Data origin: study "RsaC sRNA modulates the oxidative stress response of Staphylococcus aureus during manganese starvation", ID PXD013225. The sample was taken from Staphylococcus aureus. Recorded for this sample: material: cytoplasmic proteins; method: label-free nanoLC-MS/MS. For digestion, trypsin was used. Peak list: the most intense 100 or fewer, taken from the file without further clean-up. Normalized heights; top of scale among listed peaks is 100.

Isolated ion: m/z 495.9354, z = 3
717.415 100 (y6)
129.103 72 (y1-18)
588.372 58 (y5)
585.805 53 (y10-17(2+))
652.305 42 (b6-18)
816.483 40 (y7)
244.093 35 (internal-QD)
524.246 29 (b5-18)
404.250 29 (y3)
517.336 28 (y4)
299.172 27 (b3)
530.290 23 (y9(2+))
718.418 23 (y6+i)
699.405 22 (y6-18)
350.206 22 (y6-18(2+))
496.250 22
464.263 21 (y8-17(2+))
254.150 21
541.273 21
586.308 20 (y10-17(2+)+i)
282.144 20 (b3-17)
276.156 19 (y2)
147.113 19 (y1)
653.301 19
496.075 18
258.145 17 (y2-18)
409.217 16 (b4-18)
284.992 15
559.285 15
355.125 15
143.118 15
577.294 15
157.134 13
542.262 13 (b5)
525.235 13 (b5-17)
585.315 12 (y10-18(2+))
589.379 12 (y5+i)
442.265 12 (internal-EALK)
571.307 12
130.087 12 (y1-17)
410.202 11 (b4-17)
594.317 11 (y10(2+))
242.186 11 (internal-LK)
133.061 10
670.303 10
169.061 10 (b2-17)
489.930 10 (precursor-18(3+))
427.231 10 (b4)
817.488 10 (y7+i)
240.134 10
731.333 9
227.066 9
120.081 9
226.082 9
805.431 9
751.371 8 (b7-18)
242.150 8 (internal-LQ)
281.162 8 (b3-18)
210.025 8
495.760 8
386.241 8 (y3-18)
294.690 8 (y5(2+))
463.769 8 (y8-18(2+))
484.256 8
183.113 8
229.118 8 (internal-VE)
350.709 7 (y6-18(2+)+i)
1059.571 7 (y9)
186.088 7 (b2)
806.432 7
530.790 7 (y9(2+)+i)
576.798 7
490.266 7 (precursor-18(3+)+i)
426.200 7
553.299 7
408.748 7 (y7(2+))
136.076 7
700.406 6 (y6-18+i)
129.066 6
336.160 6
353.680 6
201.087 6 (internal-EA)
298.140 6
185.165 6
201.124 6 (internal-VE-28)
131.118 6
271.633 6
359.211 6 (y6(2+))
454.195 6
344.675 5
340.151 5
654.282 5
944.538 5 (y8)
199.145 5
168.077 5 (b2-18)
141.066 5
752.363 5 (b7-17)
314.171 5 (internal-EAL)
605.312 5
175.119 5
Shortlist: {"QGLQDQVEALKEK": "secure"}
PTMs: none
Calculated mass: 1484.7835 Da
Precursor mass error: +0.6 ppm
Intensity explained: 71%
Backbone bonds with an ion: 11 of 12
Protein's organism: Staphylococcus aureus
Stretches of unproven order: Q1-G2